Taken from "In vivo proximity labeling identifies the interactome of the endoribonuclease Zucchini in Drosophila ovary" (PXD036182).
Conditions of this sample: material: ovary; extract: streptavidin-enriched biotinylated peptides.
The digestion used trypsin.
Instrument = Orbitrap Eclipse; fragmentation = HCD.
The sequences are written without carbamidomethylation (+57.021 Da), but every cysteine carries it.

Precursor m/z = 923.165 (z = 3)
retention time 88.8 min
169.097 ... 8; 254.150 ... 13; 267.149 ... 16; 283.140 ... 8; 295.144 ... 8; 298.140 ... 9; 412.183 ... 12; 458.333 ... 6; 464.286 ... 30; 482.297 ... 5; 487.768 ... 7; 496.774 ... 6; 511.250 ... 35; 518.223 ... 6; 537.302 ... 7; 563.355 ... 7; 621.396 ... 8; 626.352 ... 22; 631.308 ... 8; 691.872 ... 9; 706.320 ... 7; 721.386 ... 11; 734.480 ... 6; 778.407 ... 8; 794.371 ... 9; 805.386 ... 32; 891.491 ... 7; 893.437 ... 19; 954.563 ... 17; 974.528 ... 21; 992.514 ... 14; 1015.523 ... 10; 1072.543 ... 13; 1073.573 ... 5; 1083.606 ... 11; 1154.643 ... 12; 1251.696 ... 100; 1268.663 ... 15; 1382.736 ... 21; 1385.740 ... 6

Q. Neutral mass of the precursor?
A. First m/z − 1.00728, then × 3: 2766.473 Da.

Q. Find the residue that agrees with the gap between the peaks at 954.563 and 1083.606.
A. The separation is 129.043, consistent with glutamate (E) at residue mass 129.043.

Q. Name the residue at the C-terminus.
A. K = lysine.

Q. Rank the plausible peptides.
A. {"FFPGQEVPIGLTVMPAEGYLYVVLK": "very high"}

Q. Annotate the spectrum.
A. internal PA at 169.097 | a2 at 267.149 | internal PGQ at 283.140 | b2 at 295.144 | internal PAE at 298.140 | internal PGQE at 412.183 | y4 at 458.333 | internal PIGLT at 482.297 | internal PGQEV at 511.250 | internal PAEGY at 518.223 | y5 at 621.396 | y11++ at 626.352 | internal PAEGYL at 631.308 | y12++ at 691.872 | b6 at 706.320 | y6 at 734.480 | b7 at 805.386 | y8 at 954.563 | b9 at 1015.523 | b10 at 1072.543 | y9 at 1083.606 | y10 at 1154.643 | y11 at 1251.696 | b12-H2O at 1268.663 | y12 at 1382.736 | b13 at 1385.740

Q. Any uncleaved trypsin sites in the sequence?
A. No, none.

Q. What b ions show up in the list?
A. b2, b6, b7, b9, b10 and b13.

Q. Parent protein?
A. Vitellogenin receptor Yl (yl, P98163), residues 820 to 844; number of other genes with the same peptide: 1.

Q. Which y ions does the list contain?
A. y4, y5, y6, y8, y9, y10, y11 and y12.